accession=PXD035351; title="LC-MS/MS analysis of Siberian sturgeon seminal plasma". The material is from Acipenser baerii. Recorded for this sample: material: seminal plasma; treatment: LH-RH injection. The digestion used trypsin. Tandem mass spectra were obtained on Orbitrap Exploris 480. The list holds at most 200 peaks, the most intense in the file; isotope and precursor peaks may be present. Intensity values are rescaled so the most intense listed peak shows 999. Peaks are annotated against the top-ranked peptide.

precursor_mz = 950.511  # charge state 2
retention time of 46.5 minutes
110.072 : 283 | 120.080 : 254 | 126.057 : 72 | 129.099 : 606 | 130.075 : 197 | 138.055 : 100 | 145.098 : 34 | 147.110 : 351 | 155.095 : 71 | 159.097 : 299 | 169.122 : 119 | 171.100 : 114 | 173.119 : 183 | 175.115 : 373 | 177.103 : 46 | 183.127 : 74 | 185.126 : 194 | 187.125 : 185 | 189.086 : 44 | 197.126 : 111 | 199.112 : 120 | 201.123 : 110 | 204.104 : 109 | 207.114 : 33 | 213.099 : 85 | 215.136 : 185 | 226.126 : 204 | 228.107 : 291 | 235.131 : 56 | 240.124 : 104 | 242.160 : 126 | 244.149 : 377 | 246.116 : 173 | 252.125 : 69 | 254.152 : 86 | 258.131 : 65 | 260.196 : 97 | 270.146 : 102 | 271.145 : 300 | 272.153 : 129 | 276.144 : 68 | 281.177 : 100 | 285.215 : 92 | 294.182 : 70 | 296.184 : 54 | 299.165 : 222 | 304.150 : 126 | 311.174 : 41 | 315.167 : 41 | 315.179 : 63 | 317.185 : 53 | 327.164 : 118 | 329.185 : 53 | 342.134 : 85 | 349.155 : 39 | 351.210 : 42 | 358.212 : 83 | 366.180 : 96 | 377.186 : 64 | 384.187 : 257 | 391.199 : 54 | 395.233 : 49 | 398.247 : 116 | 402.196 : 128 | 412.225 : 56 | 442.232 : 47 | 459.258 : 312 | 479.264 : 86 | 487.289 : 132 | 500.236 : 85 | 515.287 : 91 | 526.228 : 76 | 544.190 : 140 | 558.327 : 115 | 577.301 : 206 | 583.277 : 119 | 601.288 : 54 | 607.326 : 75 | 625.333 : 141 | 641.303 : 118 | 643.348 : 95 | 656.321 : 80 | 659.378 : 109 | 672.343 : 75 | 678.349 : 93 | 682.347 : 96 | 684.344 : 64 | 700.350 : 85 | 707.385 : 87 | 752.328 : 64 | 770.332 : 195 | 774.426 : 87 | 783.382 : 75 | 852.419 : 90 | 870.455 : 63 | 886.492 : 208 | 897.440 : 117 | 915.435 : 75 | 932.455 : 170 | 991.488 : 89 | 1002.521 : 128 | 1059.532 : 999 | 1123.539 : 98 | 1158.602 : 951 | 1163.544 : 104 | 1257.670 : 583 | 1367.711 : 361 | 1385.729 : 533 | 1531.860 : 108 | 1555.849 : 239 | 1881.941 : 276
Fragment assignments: 147.110 y1, 358.212 y3, 459.258 y4, 558.327 y5, 659.378 y6, 1002.521 y9, 1059.532 y10, 1158.602 y11, 1257.670 y12, 1385.729 y13, 1555.849 y15, 402.196 b5, 515.287 b6, 643.348 b7, 442.232 y4-17, 870.455 y8-17, 1367.711 y13-18, 327.164 b4-18, 384.187 b5-18, 625.333 b7-18, 487.289 a6, 315.167 int VTN
Proposed sequence: TGSVGIQVVGDDLTVTNPK, 0.99
Calculated monoisotopic mass: 1898.9949 Da
Share of listed intensity explained: 35%
Bond coverage: 12 of 18
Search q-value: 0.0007
Stretches of unproven order: T1-V4, D11-L13, N17-P18